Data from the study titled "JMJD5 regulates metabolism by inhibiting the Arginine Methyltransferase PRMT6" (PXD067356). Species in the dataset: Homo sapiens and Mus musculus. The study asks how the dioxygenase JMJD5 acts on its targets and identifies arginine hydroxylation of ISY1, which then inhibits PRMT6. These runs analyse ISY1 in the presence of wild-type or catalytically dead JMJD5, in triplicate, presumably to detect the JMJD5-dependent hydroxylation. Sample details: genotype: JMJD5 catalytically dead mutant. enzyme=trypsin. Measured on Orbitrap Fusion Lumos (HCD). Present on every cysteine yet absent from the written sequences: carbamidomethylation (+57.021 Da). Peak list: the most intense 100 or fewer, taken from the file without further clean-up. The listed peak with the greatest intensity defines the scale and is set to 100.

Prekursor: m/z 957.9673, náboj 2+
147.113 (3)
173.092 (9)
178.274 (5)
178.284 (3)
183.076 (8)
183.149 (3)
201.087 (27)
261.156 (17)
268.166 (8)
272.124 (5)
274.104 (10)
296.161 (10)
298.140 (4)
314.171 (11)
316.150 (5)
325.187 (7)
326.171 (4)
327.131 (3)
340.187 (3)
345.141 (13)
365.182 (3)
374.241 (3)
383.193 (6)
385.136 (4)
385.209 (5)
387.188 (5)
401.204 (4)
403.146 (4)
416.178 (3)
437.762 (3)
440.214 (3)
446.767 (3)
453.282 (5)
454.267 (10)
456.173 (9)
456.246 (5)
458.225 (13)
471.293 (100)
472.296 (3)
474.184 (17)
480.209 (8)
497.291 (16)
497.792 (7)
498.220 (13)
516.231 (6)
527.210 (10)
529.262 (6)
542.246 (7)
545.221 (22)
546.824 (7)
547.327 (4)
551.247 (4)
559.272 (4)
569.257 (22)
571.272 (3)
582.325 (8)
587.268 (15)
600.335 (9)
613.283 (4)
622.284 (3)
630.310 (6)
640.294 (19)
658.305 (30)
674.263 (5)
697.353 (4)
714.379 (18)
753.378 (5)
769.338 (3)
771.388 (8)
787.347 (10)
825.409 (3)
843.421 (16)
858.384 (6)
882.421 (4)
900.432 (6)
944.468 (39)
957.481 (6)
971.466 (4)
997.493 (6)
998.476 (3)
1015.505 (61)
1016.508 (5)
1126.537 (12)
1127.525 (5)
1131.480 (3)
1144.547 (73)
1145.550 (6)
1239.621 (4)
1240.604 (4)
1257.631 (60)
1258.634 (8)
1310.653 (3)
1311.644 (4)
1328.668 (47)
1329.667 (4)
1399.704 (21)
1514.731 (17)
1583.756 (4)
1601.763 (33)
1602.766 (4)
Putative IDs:
  EAISDAALEATENEPLNK	0.99
Modifications: none
Theoretical neutral mass: 1913.9218 Da
Explained intensity: 81%
Bond coverage: 16 of 17
Taxon: Homo sapiens
Observed mass: 1913.920 Da
Residues the ladder does not order: E1-A2
Explained peaks:
147.113  y1
173.092  a2
183.076  b2-H2O
201.087  b2
261.156  y2
274.104  internal-SDA
296.161  b3-H2O
298.140  internal-ISD-H2O
314.171  b3
316.150  internal-ISD
325.187  internal-PLN
327.131  internal-TEN-H2O
340.187  internal-EPL
345.141  internal-TEN
374.241  y3
383.193  b4-H2O
385.209  internal-AALE
387.188  internal-AISD
401.204  b4
416.178  internal-ATEN
453.282  y4-H2O
454.267  y4-NH3
471.293  y4
472.296  y4 M+1
474.184  internal-TENE
498.220  b5-H2O
516.231  b5
559.272  a6
569.257  b6-H2O
582.325  y5-H2O
587.268  b6
600.335  y5
630.310  a7
640.294  b7-H2O
658.305  b7
697.353  y6-NH3
714.379  y6
753.378  b8-H2O
771.388  b8
825.409  y7-H2O
843.421  y7
882.421  b9-H2O
900.432  b9
944.468  y8
971.466  b10
997.493  y9-H2O
998.476  y9-NH3
1015.505  y9
1016.508  y9 M+1
1126.537  y10-H2O
1127.525  y10-NH3
1144.547  y10
1145.550  y10 M+1
1239.621  y11-H2O
1240.604  y11-NH3
1257.631  y11
1258.634  y11 M+1
1310.653  y12-H2O
1311.644  y12-NH3
1328.668  y12
1329.667  y12 M+1
1399.704  y13
1514.731  y14
1583.756  y15-H2O
1601.763  y15
1602.766  y15 M+1